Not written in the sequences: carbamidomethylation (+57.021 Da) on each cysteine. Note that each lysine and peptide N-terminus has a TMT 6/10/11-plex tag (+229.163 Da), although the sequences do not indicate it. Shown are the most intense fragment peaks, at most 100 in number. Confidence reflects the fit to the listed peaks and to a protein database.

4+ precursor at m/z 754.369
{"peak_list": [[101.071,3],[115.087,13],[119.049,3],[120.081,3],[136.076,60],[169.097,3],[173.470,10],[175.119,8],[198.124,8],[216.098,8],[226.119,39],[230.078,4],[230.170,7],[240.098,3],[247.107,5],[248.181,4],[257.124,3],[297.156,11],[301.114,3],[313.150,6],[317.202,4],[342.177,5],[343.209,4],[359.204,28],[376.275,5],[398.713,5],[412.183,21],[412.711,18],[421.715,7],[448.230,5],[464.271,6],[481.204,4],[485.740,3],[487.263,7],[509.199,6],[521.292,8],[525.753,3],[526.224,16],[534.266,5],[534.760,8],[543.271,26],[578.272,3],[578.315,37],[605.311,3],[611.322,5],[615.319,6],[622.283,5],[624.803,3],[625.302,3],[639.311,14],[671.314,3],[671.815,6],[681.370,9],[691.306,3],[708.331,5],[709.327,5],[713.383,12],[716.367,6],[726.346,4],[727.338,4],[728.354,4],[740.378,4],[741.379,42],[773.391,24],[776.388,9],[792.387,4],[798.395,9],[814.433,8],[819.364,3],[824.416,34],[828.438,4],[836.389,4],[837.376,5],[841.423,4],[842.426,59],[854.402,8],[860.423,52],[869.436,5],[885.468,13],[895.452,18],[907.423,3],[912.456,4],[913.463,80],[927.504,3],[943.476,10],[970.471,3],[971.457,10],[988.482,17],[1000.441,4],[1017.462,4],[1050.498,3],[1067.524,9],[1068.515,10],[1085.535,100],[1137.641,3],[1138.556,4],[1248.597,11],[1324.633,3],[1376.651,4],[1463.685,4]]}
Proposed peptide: SFGGYTAPQADNLSQYPQSGTQQPSR - very strong
PTMs: only the fixed ones; Molecular formula: C127[13C]4H197N36[15N]O45; Calculated monoisotopic mass: 3013.4369 Da; Intensity explained: 78%; Backbone bonds with an ion: 20 of 25; Protein match: RNA polymerase II degradation factor 1 (CTHT_0035110, G0S6P4); Protein positions: 648-673; Stretches of unproven order: P8-D11, N12-L13, P24-S25
Fragment assignments: 101.071 is imm(Q), 120.081 is imm(F), 136.076 is imm(Y), 169.097 is int AP, 175.119 is y1, 198.124 is int PQ-CO, 216.098 is int SQ, 226.119 is int PQ, 230.078 is int DN, 230.170 is intact tag, 257.124 is int QQ, 297.156 is int APQ, 301.114 is int ADN, 313.150 is int PQS, 317.202 is b1, 342.177 is y3-NH3, 359.204 is y3, 412.183 is int PQAD, 464.271 is b2, 485.740 is y9-H2O++, 487.263 is y4, 521.292 is b3, 526.224 is int PQADN, 534.266 is y10-H2O++, 534.760 is y10-NH3++, 543.271 is y10++, 578.315 is b4, 615.319 is y5, 624.803 is y11++, 625.302 is y11++ isotope, 639.311 is int PQADNL, 713.383 is a5, 716.367 is y6, 741.379 is b5, 773.391 is y7, 814.433 is a6, 824.416 is b6-H2O, 842.426 is b6, 860.423 is y8, 885.468 is a7, 895.452 is b7-H2O, 913.463 is b7, 970.471 is y9-H2O, 971.457 is y9-NH3, 988.482 is y9, 1067.524 is y10-H2O, 1068.515 is y10-NH3, 1085.535 is y10, 1248.597 is y11, 1324.633 is b11, 1376.651 is y12, 1463.685 is y13

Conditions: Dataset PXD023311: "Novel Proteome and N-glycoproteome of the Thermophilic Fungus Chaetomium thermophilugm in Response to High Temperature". Organism(s): Thermochaetoides thermophila. Recorded for this sample: strain: CGMCC 3.17990; material: mycelium; medium: CCM medium; time: 3 days growth; temperature: 30, 50 and 55 °C mixed in one TMT set; fraction: 1. Digestion of the proteins employed trypsin. Data were collected with HCD fragmentation on Q Exactive Plus.